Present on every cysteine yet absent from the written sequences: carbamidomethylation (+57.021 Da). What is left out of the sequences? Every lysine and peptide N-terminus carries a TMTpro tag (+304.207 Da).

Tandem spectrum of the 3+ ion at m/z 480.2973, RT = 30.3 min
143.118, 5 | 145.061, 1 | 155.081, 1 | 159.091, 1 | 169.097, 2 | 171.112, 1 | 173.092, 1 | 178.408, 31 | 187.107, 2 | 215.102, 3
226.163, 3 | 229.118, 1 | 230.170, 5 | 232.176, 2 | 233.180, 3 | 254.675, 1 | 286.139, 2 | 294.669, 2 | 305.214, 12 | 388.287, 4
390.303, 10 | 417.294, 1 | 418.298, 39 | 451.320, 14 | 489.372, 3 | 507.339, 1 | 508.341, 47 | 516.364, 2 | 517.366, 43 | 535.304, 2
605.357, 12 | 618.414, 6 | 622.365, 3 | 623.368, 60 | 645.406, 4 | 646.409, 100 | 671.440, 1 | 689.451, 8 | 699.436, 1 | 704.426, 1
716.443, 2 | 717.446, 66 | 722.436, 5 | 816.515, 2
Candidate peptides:
1. LVEAVDGK [80%]
2. IVEAVDGK [20%]
I/L variants: identical fragment masses.
Peak annotations under the best match: int. AV-CO 143.118; int. AV 171.112; int. VD-CO 187.107; int. VD 215.102; y1²⁺ 226.163; int. VE 229.118; y2²⁺ 254.675; int. AVD 286.139; cleaved tag 305.214; a1 390.303; b1 418.298; y1 451.320; a2 489.372; y2 508.341; b2 517.366; y3-H2O 605.357; a3 618.414; y3 623.368; b3 646.409; a4 689.451; b4-H2O 699.436; y4-H2O 704.426; b4 717.446; y4 722.436; b5 816.515

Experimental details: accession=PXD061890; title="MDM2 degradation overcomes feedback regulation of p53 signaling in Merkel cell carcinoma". Sample organism: Homo sapiens. Protease: trypsin. Recorded with HCD fragmentation (instrument: Orbitrap Fusion Lumos).